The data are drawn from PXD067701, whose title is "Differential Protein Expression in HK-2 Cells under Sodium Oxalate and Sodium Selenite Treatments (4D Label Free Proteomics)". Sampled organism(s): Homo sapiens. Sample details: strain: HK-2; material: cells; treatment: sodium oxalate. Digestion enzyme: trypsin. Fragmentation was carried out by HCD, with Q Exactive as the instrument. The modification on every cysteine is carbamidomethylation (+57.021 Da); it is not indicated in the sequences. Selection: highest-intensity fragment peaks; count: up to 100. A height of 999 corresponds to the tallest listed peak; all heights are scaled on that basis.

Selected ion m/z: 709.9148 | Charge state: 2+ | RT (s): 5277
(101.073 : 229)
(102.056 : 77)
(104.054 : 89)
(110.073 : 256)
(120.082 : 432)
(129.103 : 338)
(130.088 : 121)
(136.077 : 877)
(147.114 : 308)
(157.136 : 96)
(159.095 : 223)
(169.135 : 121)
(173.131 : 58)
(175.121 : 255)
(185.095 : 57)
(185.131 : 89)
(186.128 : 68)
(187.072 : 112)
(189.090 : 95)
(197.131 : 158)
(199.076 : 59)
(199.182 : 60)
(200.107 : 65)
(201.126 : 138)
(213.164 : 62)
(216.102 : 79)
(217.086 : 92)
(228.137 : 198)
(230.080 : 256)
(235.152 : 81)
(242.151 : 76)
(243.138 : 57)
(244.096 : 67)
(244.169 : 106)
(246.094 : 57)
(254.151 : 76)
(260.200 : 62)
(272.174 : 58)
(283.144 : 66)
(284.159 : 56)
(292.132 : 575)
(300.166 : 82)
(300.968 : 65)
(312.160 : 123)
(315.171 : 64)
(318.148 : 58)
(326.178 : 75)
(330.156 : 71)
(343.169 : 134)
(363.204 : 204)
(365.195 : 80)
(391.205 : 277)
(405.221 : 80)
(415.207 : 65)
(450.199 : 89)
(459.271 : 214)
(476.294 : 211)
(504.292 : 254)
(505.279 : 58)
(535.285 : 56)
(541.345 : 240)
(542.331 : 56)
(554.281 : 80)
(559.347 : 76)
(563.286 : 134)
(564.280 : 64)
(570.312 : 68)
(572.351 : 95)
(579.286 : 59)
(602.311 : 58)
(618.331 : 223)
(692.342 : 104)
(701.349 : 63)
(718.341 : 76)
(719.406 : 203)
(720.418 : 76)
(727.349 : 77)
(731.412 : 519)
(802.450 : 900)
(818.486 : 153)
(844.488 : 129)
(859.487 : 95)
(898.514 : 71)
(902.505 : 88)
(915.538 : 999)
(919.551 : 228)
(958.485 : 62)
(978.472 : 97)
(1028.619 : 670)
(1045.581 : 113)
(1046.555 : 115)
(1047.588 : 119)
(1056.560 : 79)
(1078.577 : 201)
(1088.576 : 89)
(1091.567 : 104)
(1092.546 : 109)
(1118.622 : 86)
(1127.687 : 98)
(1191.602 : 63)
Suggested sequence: AGYVLIALNTVER 99%
Intensity explained: 42%
Bonds covered: 8 of 12
Protein: Epidermal growth factor receptor (EGFR, P00533)
Protein's organism: Homo sapiens
Specificity: one end was not made by the enzyme
Order taken from the database: A1-Y3, T10-E12
Fragment assignments:
a2	101.073
imm. E	102.056
imm. Y	136.077
y1	175.121
b3	292.132
int. NTV	315.171
a4	363.204
b4	391.205
a5	476.294
b5	504.292
y5	618.331
y6	731.412
y7	802.450
b9-NH3	898.514
b9	915.538
y9	1028.619
y10	1127.687